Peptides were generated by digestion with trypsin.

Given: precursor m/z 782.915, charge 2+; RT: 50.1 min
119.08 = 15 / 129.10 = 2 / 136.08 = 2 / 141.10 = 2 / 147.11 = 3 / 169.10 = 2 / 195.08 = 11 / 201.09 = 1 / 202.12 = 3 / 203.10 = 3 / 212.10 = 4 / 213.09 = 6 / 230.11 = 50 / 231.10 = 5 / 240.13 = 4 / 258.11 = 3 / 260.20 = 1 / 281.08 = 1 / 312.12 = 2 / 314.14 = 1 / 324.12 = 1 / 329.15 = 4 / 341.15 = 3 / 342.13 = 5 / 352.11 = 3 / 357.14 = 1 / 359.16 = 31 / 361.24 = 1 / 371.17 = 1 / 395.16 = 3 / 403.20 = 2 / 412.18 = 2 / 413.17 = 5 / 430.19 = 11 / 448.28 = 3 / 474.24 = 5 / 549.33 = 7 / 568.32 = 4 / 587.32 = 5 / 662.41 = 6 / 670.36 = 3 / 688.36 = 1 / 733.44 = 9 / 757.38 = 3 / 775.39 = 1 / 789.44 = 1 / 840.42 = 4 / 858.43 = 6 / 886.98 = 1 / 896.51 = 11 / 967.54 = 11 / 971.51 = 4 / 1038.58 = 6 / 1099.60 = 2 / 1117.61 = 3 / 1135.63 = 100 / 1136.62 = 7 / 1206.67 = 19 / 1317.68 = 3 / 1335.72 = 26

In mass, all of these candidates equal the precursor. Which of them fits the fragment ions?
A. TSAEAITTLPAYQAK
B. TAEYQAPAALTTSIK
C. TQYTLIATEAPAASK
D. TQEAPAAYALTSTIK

D, that is, TQEAPAAYALTSTIK. Counting the matched b and y ions gives 2 for A, 6 for B, 3 for C and 17 for D.

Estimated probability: 0.99
Fragment matches:
  129.10 y1-H2O
  136.08 immonium Y
  141.10 AP-CO internal
  147.11 y1
  169.10 AP internal
  201.09 EA internal
  202.12 a2
  212.10 b2-H2O
  213.09 b2-NH3
  230.11 b2
  240.13 APA internal
  258.11 QE internal
  260.20 y2
  329.15 QEA internal
  341.15 b3-H2O
  342.13 b3-NH3
  359.16 b3
  361.24 y3
  403.20 PAAY internal
  412.18 b4-H2O
  413.17 b4-NH3
  430.19 b4
  448.28 y4
  474.24 PAAYA internal
  549.33 y5
  568.32 y11^2
  587.32 PAAYAL internal
  662.41 y6
  733.44 y7
  896.51 y8
  967.54 y9
  1038.58 y10
  1135.63 y11
  1206.67 y12
  1335.72 y13